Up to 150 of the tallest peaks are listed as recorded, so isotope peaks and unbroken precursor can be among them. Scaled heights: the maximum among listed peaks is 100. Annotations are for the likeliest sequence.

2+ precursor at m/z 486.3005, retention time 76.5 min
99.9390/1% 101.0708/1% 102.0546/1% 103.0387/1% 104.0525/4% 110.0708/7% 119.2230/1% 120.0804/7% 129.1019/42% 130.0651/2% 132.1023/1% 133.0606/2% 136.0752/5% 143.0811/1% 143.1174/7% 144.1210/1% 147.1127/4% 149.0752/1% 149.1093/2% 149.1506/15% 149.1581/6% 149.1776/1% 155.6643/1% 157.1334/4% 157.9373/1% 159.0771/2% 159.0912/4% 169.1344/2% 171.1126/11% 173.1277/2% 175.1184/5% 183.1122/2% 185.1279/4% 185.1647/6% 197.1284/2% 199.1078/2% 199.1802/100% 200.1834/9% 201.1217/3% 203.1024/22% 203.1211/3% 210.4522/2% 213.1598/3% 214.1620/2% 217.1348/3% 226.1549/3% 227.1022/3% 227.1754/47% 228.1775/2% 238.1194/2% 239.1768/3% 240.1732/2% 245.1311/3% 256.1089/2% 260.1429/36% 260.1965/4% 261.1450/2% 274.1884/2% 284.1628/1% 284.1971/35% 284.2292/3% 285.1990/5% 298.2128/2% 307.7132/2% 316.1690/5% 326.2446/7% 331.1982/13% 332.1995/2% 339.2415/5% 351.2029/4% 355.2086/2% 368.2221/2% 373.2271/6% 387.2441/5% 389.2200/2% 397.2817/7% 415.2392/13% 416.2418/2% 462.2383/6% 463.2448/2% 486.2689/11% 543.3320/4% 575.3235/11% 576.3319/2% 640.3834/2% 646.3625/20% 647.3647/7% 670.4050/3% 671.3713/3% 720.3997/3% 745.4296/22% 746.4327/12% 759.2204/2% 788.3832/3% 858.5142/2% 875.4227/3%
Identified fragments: 203.1024 is y2, 331.1982 is y3, 462.2383 is y4, 575.3235 is y5, 646.3625 is y6, 745.4296 is y7, 858.5142 is y8, 227.1754 is b2, 326.2446 is b3, 397.2817 is b4, 199.1802 is a2, 143.1174 is internal-VA-28, 157.1334 is internal-AL-28, 171.1126 is internal-VA, 185.1279 is internal-AL, 185.1647 is internal-IV-28, 213.1598 is internal-IV, 226.1549 is internal-KP, 245.1311 is internal-LM, 260.1429 is internal-MK, 284.1971 is internal-IVA, 316.1690 is internal-ALM, 373.2271 is internal-LMK, 415.2392 is internal-VALM, 104.0525 is immonium M, 144.1210 is internal-VA-28 isotope, 200.1834 is a2 isotope, 228.1775 is b2 isotope, 261.1450 is internal-MK isotope, 285.1990 is internal-IVA isotope, 332.1995 is y3 isotope, 416.2418 is internal-VALM isotope, 463.2448 is y4 isotope, 576.3319 is y5 isotope, 647.3647 is y6 isotope, 746.4327 is y7 isotope
Matches: {"LIVALMKPS": "firm, 99%"}
Modifications: none
Molecular formula: C45H82N10O11S
Precursor error: -2.1 ppm
Share of listed intensity explained: 67%
Backbone bonds with an ion: 7 of 8
Protein's organism: Homo sapiens
Measured neutral mass: 970.586 Da
Specificity: one end was not made by the enzyme
Order not shown by the fragments: P8-S9

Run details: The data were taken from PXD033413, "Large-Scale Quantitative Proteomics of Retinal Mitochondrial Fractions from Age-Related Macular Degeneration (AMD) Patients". Sample species: Homo sapiens. Conditions of this sample: material: retinal pigment epithelium, organelle-enriched fraction; clinical group: no AMD (Minnesota Grading System stage 1). The digestion used trypsin. Instrument | Orbitrap Fusion Lumos.